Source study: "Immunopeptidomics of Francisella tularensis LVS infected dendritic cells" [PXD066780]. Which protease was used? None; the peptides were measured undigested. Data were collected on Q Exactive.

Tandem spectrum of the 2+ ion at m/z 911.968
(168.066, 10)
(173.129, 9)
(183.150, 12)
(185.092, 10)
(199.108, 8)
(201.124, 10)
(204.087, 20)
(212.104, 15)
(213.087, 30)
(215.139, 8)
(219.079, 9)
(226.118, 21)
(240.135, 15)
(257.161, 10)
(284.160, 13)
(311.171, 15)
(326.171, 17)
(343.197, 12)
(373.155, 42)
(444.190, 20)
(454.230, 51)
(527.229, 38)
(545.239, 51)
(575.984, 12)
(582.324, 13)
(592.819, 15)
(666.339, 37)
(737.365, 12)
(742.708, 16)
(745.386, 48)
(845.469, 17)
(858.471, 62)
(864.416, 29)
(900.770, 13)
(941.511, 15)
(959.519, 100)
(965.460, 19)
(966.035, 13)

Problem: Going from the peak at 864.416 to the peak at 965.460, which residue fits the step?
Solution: Between the peaks lies a gap of 101.044, matching threonine (T), for which the residue mass is 101.048.

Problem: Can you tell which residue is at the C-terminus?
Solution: Threonine, T.

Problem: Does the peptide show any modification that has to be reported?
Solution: Yes, it carries oxidation on M11.

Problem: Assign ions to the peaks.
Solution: 864.416 (y8); 965.460 (y9); 213.087 (b2); 326.171 (b3); 454.230 (b4); 582.324 (b5); 745.386 (b6); 858.471 (b7); 959.519 (b8); 592.819 (b10++); 666.339 (b11++); 215.139 (y2-H2O); 941.511 (b8-H2O); 185.092 (a2); 173.129 (internal SI-CO); 199.108 (internal TP); 201.124 (internal SI); 219.079 (internal M[Oxidation]A); 226.118 (internal PQ); 257.161 (internal QK); 373.155 (internal PQM[Oxidation]); 444.190 (internal PQM[Oxidation]A); 545.239 (internal PQM[Oxidation]AT)

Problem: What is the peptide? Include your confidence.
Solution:
1. DPIQKYLTPQM[Oxidation]ATSIT 99%